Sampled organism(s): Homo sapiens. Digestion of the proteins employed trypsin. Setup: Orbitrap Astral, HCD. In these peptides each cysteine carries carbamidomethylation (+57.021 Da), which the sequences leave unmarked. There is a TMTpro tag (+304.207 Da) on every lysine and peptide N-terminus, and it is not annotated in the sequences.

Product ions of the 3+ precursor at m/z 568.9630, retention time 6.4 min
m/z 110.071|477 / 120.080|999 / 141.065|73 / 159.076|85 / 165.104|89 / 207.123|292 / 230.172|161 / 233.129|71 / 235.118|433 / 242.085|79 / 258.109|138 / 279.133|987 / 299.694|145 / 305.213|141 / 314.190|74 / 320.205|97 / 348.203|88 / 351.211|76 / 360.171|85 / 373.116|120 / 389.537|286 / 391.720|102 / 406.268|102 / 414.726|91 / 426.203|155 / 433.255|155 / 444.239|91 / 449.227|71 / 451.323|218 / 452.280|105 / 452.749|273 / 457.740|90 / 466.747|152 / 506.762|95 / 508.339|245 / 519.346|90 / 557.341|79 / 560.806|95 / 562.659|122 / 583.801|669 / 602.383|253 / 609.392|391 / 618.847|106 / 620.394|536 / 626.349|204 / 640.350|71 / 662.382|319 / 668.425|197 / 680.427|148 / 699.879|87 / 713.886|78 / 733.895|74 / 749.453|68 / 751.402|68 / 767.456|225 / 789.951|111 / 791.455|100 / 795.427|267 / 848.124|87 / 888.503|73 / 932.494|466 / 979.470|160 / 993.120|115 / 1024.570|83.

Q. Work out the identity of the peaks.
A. y2 +PY at 279.133, y3 +F at 426.203, b1 +F at 452.280, b4 +QTN at 795.427, b5 +H at 932.494, b5++ at 466.747, b7++ +PH at 583.801, b8++ +I at 640.350, b9++ +F at 713.886, b5-H2O++ at 457.740, b6-NH3++ at 506.762, internal PHI at 348.203, immonium H at 110.071, immonium F at 120.080, whole tag at 305.213

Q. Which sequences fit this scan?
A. FQTNHPHIFPY, probability 90%

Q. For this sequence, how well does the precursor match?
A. The expected m/z is 568.9654, making the error -4.3 ppm.

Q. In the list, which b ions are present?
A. b1, b4, b5, b7, b8 and b9.

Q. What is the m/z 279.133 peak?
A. The ion observed at m/z 279.133 is y2. It represents the last 2 residues (PY), charge 1+.

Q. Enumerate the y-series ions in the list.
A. y2 and y3.